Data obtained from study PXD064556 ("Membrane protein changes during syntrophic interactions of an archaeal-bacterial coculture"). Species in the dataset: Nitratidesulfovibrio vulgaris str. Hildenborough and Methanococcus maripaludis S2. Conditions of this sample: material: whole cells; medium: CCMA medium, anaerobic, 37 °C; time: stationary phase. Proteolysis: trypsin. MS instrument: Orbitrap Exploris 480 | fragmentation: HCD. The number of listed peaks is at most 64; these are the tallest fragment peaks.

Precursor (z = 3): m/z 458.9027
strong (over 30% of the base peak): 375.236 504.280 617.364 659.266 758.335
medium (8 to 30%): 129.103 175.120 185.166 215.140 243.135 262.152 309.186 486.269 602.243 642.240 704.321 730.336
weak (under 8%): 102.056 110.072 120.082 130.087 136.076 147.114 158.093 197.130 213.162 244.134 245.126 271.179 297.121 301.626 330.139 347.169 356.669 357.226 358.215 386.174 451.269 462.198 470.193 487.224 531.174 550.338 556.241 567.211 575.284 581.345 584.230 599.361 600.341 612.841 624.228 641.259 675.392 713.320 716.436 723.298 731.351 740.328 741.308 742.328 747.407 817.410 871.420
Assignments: y1 +R = 175.12 | y2 +S = 262.15 | y3 +I = 375.24 | y4 +E = 504.28 | y5 +I = 617.36 | y5^2 = 309.19 | y6 +V = 716.44 | b5 = 602.24 | b5^2 = 301.63 | b6 +G = 659.27 | b6^2 = 330.14 | b7 +V = 758.34 | b8 +I = 871.42 | y1-NH3 = 158.09 | y2-NH3 = 245.13 | y3-H2O = 357.23 | y4-H2O = 486.27 | y5-NH3 = 600.34 | b4-NH3 = 470.19 | b5-H2O = 584.23 | b6-H2O = 641.26 | b6-NH3 = 642.24 | b7-H2O = 740.33 | b7-NH3 = 741.31 | a7 = 730.34 | internal-VI-CO = 185.17 | internal-VI = 213.16 | internal-IE-CO = 215.14 | internal-IE = 243.14 | imm E = 102.06
Peptide call: KDENDGVIEISR (confident, 99%)
PTMs: none; Molecular formula: C56H95N17O23; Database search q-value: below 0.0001; Source protein: Tungsten containing formylmethanofuran dehydrogenase, subunit F (fwdF, Q6LXV1); Taxon: Methanococcus maripaludis; Precursor neutral mass: 1373.686 Da; Order taken from the database: K1-D5